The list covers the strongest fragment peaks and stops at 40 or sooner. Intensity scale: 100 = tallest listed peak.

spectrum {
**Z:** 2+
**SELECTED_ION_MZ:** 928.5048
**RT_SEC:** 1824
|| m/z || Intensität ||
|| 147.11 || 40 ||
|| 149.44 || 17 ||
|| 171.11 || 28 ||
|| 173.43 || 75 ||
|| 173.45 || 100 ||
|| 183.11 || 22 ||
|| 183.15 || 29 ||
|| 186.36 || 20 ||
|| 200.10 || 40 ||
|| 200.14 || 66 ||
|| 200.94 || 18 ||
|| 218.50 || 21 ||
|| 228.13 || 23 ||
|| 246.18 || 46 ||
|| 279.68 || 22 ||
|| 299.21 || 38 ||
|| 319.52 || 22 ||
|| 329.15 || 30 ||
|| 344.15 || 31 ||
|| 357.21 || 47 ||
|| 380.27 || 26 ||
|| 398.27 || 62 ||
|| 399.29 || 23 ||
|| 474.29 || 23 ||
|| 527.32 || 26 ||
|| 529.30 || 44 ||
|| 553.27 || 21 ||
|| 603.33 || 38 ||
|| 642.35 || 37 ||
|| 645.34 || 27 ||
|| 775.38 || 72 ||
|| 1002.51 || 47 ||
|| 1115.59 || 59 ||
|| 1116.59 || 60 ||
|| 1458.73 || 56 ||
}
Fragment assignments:
147.11 y1 +K
246.18 y2 +V
474.29 y4 +VE
603.33 y5 +E
775.38 y7 +GD
1002.51 y9 +NI
1115.59 y10 +L
1458.73 y13 +EDV
171.11 b2 +VA
299.21 b3 +K
398.27 b4 +V
527.32 b5 +E
642.35 b6 +D
357.21 y3-H2O
380.27 b4-H2O
200.14 internal AK
228.13 internal LN
344.15 internal VED
1116.59 y10 iso1
Likeliest peptide: VAKVEDVLNIGDEVEVK - almost certain, 99%
PTMs: none; Calculated monoisotopic mass: 1854.9939 Da; Precursor mass error: +0.6 ppm; Share of listed intensity explained: 61%; Bond coverage: 12 of 16; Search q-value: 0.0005; Source protein: Polyribonucleotide nucleotidyltransferase (pnp, Q18BI4); Species: Clostridioides difficile; Precursor neutral mass: 1854.995 Da; Stretches of unproven order: V1-A2, N9-I10, G11-D12, V14-E15

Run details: The sample under study is from Clostridioides difficile 630. Bait RNAs coupled to adaptor-biotin streptavidin Dynabeads M-270; lysate applied, washed, eluted with LDS sample buffer; LC-MS/MS on Orbitrap Fusion. Experimental condition: strain: 630; material: cell lysate; extract: RNA-bait pull-down eluate (streptavidin beads). The protease used was trypsin. The measurements used Orbitrap Fusion as the mass spectrometer and HCD for fragmentation.